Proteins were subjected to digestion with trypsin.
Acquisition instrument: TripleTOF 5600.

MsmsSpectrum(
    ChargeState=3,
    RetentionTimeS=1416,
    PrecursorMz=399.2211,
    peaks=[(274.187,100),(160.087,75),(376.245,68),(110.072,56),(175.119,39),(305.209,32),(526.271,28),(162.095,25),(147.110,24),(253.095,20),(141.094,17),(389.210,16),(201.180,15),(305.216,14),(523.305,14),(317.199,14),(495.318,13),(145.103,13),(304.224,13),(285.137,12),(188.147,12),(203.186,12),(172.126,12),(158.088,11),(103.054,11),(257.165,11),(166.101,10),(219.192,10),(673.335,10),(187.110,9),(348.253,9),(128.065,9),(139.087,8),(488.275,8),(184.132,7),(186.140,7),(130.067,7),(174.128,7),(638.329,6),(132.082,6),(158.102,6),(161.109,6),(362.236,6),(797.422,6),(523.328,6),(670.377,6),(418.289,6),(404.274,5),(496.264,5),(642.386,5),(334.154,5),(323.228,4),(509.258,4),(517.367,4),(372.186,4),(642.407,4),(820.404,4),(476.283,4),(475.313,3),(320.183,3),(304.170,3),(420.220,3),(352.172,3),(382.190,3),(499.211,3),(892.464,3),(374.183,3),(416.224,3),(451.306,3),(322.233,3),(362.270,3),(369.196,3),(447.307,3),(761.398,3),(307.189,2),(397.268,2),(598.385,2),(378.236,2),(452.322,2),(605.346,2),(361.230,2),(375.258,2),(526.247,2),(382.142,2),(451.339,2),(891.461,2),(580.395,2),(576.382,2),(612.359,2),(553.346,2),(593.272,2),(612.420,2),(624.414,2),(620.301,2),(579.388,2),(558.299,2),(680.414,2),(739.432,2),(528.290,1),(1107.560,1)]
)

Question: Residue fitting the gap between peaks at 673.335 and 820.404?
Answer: With a residue mass of 147.068, phenylalanine (F) matches the gap of 147.069.

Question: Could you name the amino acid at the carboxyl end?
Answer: Arginine, R.

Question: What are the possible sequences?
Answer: (itraq8)-AFFHDVR
Assignment confidence: 99%

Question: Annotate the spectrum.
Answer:
* 175.119 = y1
* 274.187 = y2
* 389.210 = y3
* 526.271 = y4
* 673.335 = y5
* 820.404 = y6
* 376.245 = b1
* 523.328 = b2
* 670.377 = b3
* 257.165 = y2-17
* 372.186 = y3-17
* 348.253 = a1
* 495.318 = a2
* 642.386 = a3
* 110.072 = imm(H)
* 305.209 = intact tag

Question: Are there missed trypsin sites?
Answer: No site was missed.